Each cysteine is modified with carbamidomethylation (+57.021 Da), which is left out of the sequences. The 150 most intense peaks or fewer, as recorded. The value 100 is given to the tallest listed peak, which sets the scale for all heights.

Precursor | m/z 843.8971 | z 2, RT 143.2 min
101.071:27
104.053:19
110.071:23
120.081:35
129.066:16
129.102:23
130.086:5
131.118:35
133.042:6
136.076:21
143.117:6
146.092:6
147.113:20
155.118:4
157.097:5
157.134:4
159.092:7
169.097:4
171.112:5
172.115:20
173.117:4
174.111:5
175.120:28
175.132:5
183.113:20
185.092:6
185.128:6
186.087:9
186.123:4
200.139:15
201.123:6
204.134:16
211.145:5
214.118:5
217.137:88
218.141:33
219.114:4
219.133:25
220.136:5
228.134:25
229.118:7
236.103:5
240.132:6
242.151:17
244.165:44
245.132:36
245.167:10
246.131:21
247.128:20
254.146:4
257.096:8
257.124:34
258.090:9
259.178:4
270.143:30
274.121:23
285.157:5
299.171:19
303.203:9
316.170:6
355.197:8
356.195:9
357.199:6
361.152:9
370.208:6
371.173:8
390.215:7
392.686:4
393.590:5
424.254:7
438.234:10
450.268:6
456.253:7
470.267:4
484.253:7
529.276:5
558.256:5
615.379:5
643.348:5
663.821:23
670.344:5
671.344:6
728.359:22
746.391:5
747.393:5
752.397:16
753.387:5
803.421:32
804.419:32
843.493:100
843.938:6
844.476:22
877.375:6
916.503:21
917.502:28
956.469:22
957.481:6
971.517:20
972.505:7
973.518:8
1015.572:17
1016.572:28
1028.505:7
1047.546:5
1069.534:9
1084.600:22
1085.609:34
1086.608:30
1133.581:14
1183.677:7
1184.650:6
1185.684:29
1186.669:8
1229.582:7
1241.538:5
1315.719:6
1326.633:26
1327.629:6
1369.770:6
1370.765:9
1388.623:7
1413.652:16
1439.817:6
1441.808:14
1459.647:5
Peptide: LCSPCLIDYDFVGK
Confidence: firm
Alternatives: none
Calculated mass: 1685.7793 Da
Intensity explained: 16%
Bonds covered: 9 of 13
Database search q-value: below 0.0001
From protein: Carbohydrate sulfotransferase 8 (CHST8, Q9H2A9)
Measured neutral mass: 1685.780 Da
Residues the ladder does not order: L1-C2, C5-L6, I7-D8, Y9-D10
Peaks accounted for: [(120.081, "Imm-F"), (1326.633, "y11"), (663.821, "y11^2+"), (129.102, "y1-H2O"), (274.121, "b2"), (956.469, "y8"), (728.359, "y6"), (136.076, "Imm-Y"), (147.113, "y1"), (204.134, "y2"), (361.152, "b3"), (303.203, "y3"), (1229.582, "y10"), (1327.629, "y11 iso1"), (133.042, "Imm-C(cam)"), (450.268, "y4"), (130.086, "y1-NH3"), (186.123, "y2-H2O")]

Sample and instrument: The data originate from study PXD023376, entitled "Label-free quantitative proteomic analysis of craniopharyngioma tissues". Sample from Homo sapiens. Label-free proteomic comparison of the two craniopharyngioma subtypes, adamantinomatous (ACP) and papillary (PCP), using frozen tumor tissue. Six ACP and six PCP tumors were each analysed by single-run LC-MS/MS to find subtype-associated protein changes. The sample: material: tumor tissue; clinical group: adamantinomatous craniopharyngioma. Protease: trypsin. Run on Q Exactive Plus, fragmented with HCD.